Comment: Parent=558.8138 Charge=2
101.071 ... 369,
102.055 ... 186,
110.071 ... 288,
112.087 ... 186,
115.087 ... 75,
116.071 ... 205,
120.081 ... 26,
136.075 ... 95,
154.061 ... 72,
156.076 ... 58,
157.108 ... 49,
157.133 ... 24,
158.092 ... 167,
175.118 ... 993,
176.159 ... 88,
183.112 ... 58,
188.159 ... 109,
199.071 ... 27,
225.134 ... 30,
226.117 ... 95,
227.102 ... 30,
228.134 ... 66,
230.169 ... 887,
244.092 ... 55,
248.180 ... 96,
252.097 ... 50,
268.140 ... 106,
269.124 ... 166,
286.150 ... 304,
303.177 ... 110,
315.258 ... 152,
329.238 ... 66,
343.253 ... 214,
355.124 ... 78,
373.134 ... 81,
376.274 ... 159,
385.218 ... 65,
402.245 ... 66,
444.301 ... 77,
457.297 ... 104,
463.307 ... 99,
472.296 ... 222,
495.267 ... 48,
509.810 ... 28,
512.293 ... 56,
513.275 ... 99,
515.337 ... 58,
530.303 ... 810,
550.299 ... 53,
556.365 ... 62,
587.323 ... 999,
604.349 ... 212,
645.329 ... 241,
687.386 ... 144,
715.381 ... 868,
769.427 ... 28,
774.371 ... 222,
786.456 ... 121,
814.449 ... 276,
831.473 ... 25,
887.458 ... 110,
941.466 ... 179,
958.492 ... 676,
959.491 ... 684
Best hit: (+229.16)-LEDQVQR, 0.99
Monoisotopic mass: 1115.6138 Da; Intensity explained: 66%; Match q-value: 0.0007; Protein match: Motile sperm domain-containing protein 2 (MOSPD2, Q8NHP6); Organism: Homo sapiens; Precursor neutral mass: 1115.613 Da; Order taken from the database: none
Ions assigned: Imm-Q = 101.071 | Imm-E = 102.055 | Imm-R-NH3 = 112.087 | y1-H2O = 157.108 | y1-NH3 = 158.092 | y1 = 175.118 | internal QV = 228.134 | tag ion = 230.169 | internal DQ = 244.092 | y2-NH3 = 286.150 | y2 = 303.177 | a1 = 315.258 | b1 = 343.253 | internal EDQ-H2O = 355.124 | internal EDQ = 373.134 | y3-NH3 = 385.218 | y3 = 402.245 | a2 = 444.301 | b2 = 472.296 | y4-H2O = 512.293 | y4-NH3 = 513.275 | y4 = 530.303 | precursor-NH3(2+) = 550.299 | b3 = 587.323 | y5 = 645.329 | a4 = 687.386 | b4 = 715.381 | y6 = 774.371 | a5 = 786.456 | b5 = 814.449

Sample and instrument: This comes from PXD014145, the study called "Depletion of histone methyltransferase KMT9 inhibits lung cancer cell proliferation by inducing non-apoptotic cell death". Source organism: Homo sapiens. Sample details: strain: A549; material: cells; time: 3 days after transfection; medium: DMEM with 10% fetal calf serum; mixed conditions: siControl and siKMT9alpha knock-down, 4 replicates each. Digestion: trypsin. Spectra from Q Exactive, fragmentation method HCD.